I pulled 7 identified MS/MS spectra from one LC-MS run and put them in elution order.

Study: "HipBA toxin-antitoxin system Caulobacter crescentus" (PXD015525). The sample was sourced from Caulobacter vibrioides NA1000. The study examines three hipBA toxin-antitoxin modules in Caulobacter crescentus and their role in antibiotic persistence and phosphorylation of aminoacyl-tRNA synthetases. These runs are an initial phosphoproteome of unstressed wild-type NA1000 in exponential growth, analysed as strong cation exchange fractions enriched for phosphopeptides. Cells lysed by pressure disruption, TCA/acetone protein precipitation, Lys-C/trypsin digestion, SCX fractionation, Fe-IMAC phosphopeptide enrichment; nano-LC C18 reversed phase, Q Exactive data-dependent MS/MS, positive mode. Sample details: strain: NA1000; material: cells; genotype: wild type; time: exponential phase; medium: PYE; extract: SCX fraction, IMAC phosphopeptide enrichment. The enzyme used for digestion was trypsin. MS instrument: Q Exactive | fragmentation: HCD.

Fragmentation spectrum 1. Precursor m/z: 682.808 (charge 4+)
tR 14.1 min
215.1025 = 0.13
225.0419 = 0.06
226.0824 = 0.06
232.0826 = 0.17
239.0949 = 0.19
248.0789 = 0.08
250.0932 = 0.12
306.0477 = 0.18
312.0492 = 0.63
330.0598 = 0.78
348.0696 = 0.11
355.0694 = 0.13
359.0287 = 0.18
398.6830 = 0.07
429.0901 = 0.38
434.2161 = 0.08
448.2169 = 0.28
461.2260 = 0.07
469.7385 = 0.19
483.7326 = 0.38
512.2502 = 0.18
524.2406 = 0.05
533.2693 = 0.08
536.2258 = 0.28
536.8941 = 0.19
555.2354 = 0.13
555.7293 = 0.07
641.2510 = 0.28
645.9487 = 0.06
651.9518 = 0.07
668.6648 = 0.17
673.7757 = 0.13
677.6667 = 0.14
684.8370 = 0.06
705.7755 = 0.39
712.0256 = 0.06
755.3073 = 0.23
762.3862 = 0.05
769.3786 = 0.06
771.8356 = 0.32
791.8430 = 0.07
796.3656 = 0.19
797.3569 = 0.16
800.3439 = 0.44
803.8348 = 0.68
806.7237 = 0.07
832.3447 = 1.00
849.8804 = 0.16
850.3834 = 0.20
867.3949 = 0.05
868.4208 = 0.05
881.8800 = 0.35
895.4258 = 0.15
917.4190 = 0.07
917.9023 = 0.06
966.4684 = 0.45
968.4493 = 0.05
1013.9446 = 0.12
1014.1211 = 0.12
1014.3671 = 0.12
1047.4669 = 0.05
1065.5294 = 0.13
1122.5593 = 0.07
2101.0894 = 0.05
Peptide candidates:
#1 AAHKGESDVAVGPVEGDEDREEM[Oxidation]ER (confidence 0.90)
Cleavages seen: 9 of 24
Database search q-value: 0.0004
Ion assignments:
832.3447,y14^2+
803.8348,y13^2+
966.4684,b10
800.3439,y14-CH4SO^2+
705.7755,y11^2+
483.7326,b10^2+
881.8800,y15^2+
771.8356,y13-CH4SO^2+
448.2169,b9^2+
641.2510,y10^2+
536.2258,y13^3+
755.3073,y12^2+
850.3834,y15-CH4SO^2+ isotope
796.3656,b8
849.8804,y15-CH4SO^2+
895.4258,b9
215.1025,int DV
673.7757,y11-CH4SO^2+
555.2354,y8^2+
1065.5294,b11
533.2693,b11^2+
1122.5593,b12
398.6830,b8^2+

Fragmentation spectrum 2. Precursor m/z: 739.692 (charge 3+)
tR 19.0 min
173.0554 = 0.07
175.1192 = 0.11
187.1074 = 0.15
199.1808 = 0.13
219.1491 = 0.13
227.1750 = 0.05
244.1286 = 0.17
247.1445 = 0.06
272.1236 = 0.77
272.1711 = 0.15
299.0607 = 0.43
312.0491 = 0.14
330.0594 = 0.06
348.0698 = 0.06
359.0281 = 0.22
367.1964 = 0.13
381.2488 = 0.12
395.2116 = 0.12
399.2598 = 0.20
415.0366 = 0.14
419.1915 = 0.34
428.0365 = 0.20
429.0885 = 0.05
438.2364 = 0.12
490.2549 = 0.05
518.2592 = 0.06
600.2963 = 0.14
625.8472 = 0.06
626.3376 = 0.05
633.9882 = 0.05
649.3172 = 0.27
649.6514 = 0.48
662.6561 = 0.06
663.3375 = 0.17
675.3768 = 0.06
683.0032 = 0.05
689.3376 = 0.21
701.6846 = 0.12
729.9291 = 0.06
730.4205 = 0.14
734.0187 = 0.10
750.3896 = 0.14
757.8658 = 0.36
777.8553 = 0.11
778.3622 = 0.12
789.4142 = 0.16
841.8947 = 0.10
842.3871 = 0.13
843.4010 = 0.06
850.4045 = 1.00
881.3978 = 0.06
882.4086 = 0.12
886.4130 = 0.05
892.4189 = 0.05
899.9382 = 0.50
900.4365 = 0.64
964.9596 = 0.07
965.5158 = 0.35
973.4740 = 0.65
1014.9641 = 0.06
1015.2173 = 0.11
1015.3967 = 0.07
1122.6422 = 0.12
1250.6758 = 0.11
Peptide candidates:
#1 DGVFVGQHGSWNRNPQAGYK (confidence 0.90)
Cleavages seen: 9 of 19
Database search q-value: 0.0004
Ion assignments:
850.4045,y15^2+
272.1236,b3
973.4740,y17^2+
900.4365,y16^2+ isotope
899.9382,y16^2+
649.6514,y17^3+ isotope
757.8658,y13^2+
419.1915,b4
649.3172,y17^3+
689.3376,y12^2+
663.3375,y6
244.1286,a3
219.1491,int VF-CO
367.1964,y3
438.2364,y4
778.3622,b14^2+ isotope
777.8553,b14^2+
734.0187,precursor-NH3^3+
841.8947,y15-NH3^2+
173.0554,b2
964.9596,y17-NH3^2+
247.1445,int VF
518.2592,b5

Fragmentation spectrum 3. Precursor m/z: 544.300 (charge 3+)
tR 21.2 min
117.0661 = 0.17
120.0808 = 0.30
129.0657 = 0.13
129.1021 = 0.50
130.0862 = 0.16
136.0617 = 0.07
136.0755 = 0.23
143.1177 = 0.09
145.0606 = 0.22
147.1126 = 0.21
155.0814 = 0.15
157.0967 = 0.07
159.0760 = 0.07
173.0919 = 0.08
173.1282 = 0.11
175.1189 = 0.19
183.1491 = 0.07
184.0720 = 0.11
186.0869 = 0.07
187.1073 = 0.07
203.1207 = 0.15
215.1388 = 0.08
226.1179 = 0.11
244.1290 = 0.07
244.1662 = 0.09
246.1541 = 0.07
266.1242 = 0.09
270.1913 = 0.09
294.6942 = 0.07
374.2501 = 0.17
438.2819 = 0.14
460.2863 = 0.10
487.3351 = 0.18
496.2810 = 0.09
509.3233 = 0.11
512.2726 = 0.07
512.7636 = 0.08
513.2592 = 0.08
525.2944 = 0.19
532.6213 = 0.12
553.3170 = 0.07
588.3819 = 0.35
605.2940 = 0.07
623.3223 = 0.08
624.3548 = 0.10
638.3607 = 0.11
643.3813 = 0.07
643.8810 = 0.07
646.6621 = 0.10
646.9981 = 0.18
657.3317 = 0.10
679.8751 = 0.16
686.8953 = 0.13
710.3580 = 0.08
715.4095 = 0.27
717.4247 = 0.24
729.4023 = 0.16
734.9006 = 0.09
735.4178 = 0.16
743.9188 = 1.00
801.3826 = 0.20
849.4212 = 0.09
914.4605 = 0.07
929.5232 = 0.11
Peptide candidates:
#1 GSGGSLRGEIETLARK (confidence 0.99)
Cleavages seen: 11 of 15
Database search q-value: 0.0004
Ion assignments:
743.9188,y14^2+
129.1021,y1-H2O
588.3819,y5
715.4095,y13^2+
717.4247,y6
145.0606,b2
147.1126,y1
801.3826,b9
525.2944,y15^3+
487.3351,y4
374.2501,y3
117.0661,a2
130.0862,y1-NH3
686.8953,y12^2+
184.0720,b3-H2O
496.2810,y14^3+
270.1913,int LR
215.1388,int TL
643.8810,y11^2+ isotope
643.3813,y11^2+
914.4605,b10
294.6942,y5^2+

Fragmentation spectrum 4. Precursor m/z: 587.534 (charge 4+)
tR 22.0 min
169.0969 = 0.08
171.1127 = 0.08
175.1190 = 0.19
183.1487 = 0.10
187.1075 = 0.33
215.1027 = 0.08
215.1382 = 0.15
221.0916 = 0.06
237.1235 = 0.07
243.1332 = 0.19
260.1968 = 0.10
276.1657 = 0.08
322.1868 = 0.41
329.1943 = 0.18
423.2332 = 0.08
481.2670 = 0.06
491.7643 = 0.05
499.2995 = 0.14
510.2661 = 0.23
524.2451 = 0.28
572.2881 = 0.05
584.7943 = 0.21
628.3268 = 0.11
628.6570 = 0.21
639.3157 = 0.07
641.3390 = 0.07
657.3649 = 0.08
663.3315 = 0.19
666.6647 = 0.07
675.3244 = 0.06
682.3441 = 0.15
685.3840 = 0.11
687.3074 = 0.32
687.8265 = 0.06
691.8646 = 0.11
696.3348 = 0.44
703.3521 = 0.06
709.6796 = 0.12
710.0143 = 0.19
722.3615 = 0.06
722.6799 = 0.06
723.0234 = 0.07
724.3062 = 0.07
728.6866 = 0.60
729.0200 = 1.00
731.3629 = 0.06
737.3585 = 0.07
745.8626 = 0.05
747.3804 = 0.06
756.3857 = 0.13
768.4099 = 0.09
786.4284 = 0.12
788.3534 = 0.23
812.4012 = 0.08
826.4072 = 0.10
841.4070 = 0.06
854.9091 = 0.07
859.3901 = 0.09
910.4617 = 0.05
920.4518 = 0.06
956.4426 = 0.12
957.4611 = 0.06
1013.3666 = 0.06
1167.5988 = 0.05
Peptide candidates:
#1 YGEDFAGRREPIPYGESFTR (confidence 0.99)
Cleavages seen: 12 of 19
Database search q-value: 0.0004
Ion assignments:
729.0200,y19^3+ isotope
728.6866,y19^3+
696.3348,y6
510.2661,y4
628.6570,y16^3+ isotope
710.0143,y18^3+ isotope
175.1190,y1
709.6796,y18^3+
956.4426,y8
628.3268,y16^3+
826.4072,b14^2+
859.3901,y7
423.2332,y3
276.1657,y2
639.3157,y5
666.6647,y17^3+
854.9091,b15^2+
221.0916,b2
687.8265,b12-NH3^2+

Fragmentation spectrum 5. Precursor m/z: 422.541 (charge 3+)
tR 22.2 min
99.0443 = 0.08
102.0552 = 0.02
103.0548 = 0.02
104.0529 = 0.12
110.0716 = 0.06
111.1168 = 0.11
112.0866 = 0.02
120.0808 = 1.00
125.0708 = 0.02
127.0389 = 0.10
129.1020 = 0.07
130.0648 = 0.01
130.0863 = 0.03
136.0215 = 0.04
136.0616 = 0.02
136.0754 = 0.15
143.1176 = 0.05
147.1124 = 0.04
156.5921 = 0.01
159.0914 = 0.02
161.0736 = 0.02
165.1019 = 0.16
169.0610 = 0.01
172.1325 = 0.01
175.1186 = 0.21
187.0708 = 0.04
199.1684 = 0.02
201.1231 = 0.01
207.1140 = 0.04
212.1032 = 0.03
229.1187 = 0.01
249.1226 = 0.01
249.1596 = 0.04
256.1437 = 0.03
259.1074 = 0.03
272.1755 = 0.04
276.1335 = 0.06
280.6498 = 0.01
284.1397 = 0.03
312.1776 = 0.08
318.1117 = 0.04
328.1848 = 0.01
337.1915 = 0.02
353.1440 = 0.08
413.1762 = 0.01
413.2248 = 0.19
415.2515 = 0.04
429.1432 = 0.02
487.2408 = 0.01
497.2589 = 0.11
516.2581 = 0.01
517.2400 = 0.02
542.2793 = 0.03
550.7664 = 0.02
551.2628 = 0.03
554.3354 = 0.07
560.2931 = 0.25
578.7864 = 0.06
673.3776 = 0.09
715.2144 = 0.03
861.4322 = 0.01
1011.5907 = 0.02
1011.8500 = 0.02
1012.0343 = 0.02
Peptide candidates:
#1 FQEGMLFTHR (confidence 0.99)
Cleavages seen: 7 of 9
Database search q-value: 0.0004
Ion assignments:
120.0808,immonium F
560.2931,y4
175.1186,y1
413.2248,y3
104.0529,immonium M
673.3776,y5
312.1776,y2
110.0716,immonium H
276.1335,b2
207.1140,y3^2+
187.0708,int EG
318.1117,int EGM
542.2793,y4-H2O
551.2628,y9-NH3^2+
259.1074,b2-NH3
337.1915,y5^2+
112.0866,immonium R-NH3
102.0552,immonium E
550.7664,y9-H2O^2+
861.4322,y7
156.5921,y2^2+
169.0610,int EG-H2O
280.6498,y4^2+
328.1848,y5-H2O^2+
249.1226,int FT

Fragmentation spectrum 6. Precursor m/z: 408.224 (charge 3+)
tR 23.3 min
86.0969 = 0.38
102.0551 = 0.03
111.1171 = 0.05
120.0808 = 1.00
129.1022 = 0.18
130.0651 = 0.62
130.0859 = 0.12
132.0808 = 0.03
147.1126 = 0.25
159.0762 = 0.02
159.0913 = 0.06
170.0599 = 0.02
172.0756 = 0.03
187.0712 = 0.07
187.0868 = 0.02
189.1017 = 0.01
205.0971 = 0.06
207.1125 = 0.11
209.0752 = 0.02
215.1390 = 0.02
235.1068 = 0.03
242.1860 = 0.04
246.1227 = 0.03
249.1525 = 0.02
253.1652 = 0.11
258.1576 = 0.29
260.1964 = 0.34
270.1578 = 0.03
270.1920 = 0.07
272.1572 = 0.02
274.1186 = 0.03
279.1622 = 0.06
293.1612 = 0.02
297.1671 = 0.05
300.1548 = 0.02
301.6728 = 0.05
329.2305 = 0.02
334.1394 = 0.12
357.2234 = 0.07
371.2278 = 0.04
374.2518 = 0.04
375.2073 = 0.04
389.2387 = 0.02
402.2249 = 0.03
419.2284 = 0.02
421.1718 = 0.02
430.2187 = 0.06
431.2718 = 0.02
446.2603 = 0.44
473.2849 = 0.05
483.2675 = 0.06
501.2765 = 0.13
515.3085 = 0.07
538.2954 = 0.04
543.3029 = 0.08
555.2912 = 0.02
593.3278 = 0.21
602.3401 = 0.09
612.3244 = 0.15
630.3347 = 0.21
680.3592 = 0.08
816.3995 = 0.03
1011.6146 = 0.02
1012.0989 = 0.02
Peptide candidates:
#1 IRSWSFGEIK (confidence 0.99)
Cleavages seen: 9 of 9
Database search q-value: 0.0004
Ion assignments:
120.0808,immonium F
446.2603,y4
86.0969,immonium L/I
260.1964,y2
147.1126,y1
593.3278,y5
630.3347,b5
129.1022,y1-H2O
612.3244,b5-H2O
334.1394,int FGE
130.0859,y1-NH3
253.1652,b2-NH3
207.1125,int SF-CO
602.3401,a5
680.3592,y6
543.3029,b4
187.0712,int GE
270.1920,b2
515.3085,a4
357.2234,b3
159.0913,immonium W
205.0971,int FG
430.2187,int RSW
297.1671,y5^2+
371.2278,y3-H2O
242.1860,y2-H2O
102.0551,immonium E
235.1068,int SF
274.1186,int SW
246.1227,int SW-CO
272.1572,b4^2+
421.1718,int SFGE
555.2912,y9^2+
159.0762,int GE-CO
389.2387,y3
329.2305,a3
300.1548,int GEI

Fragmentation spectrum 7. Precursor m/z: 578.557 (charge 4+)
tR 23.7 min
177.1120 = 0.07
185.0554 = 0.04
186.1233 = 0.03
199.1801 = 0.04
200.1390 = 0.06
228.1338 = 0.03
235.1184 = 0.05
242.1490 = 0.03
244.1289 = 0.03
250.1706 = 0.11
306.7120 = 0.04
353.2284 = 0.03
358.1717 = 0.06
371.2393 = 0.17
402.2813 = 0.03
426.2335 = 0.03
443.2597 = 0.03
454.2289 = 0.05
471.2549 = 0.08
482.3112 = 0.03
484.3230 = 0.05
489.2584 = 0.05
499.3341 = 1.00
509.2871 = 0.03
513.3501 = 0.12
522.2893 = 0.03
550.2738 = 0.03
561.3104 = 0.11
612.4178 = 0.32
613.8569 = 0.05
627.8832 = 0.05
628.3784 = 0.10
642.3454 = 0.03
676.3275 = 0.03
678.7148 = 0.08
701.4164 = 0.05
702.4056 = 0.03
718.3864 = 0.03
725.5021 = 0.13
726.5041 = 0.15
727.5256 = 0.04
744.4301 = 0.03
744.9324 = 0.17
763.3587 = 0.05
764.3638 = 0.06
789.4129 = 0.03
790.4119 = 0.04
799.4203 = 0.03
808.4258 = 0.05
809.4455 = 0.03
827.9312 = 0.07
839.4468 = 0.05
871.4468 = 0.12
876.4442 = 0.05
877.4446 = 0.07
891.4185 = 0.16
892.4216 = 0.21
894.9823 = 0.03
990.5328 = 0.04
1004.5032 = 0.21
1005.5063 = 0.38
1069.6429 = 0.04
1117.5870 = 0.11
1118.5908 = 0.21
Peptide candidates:
#1 SGVNIVSGGTDSHLM[Oxidation]LVDLRPK (confidence 0.90)
Cleavages seen: 8 of 21
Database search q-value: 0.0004
Ion assignments:
891.4185,b18-NH3^2+
513.3501,y4
871.4468,y16^2+
628.3784,y5
471.2549,b5
827.9312,y15^2+
358.1717,b4
839.4468,y16-CH4SO^2+
454.2289,b5-NH3
790.4119,y14-H2O^2+
443.2597,a5
799.4203,y14^2+
244.1289,b3
Apparently also in the isolation window: AGISFGKDDIIIPVRK, 3+, precursor 577.01. Ions: b3 242.1490, y3 402.2813, y4 499.3341, y5 612.4178, y6 725.5021, b10 1004.5032, b11 1117.5870